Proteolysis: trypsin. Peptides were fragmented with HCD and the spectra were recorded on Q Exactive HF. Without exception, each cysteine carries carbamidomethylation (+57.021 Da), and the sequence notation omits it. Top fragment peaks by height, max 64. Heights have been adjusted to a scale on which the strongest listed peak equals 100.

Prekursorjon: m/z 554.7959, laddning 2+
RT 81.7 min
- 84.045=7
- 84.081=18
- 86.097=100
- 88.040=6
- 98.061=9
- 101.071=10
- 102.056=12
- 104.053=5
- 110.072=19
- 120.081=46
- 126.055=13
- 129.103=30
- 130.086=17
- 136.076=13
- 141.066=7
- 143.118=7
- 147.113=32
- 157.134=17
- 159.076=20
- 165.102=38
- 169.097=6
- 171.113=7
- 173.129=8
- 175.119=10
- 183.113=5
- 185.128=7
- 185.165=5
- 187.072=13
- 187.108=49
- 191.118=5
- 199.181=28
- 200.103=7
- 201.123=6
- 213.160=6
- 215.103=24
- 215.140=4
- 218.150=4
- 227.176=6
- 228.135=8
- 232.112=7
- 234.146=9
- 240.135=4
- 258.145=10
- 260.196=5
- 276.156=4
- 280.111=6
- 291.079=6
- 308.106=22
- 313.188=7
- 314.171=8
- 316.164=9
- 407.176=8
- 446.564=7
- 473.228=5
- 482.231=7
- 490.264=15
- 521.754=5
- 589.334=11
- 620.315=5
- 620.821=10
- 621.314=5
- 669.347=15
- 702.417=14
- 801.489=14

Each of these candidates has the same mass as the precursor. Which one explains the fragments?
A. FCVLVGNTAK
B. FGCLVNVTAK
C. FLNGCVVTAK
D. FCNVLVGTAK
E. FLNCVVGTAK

A

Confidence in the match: 0.99
Fragment matches: 86.097 (L/I immonium), 120.081 (F immonium), 147.113 (y(1)), 129.103 (y(1)-H2O), 308.106 (b(2)), 84.081 (K-NH3 immonium), 130.086 (y(1)-NH3), 490.264 (y(5)), 702.417 (y(7)), 801.489 (y(8)), 589.334 (y(6)), 407.176 (b(3)), 280.111 (a(2)), 201.123 (y(2)-NH3), 218.150 (y(2))